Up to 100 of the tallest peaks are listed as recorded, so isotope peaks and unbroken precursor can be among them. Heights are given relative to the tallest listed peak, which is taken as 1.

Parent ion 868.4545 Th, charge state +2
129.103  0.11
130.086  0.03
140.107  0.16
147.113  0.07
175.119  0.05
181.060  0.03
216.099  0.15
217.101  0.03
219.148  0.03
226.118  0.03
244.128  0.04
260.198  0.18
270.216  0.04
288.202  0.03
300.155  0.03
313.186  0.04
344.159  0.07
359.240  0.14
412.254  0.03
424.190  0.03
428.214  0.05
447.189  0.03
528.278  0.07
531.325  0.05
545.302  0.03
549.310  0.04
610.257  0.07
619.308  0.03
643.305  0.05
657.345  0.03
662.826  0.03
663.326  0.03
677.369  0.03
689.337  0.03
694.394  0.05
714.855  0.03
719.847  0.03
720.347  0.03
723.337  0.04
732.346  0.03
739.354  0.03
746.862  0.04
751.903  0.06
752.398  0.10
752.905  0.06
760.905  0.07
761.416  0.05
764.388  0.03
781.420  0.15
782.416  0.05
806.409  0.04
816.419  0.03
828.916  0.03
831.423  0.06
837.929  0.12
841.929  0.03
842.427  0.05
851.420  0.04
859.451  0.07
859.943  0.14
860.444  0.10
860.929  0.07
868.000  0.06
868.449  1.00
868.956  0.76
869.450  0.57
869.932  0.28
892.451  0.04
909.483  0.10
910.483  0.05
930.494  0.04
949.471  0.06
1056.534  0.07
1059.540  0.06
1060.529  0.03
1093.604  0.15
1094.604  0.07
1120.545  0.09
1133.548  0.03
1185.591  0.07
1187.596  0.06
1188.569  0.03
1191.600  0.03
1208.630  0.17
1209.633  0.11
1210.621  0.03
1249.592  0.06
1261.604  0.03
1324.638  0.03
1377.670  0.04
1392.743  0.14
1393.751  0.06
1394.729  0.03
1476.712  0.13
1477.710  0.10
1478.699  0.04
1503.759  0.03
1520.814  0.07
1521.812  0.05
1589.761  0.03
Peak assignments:
  175.119 y1
  270.216 a2
  359.240 y2
  412.254 b3
  549.310 b4
  662.826 y10++
  663.326 y10++ iso1
  677.369 b5
  689.337 b11++
  719.847 y11++
  720.347 y11++ iso1
  732.346 y5
  806.409 b6
  831.423 y6
  859.451 parent-H2O++
  859.943 parent-NH3++
  860.444 parent-NH3++ iso1
  868.449 parent++
  868.956 parent++ iso1
  869.450 parent++ iso2
  930.494 y7
  1059.540 y8
  1187.596 y9
  1324.638 y10
  1377.670 b11
Rank 1: K[Propionyl]LNHQEVVEEDK[Propionyl]R - likely

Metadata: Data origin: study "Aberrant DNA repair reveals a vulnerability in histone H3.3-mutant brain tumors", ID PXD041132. The sample was sourced from Homo sapiens. The protease here was trypsin. Fragmentation by HCD; spectra measured on Q Exactive HF.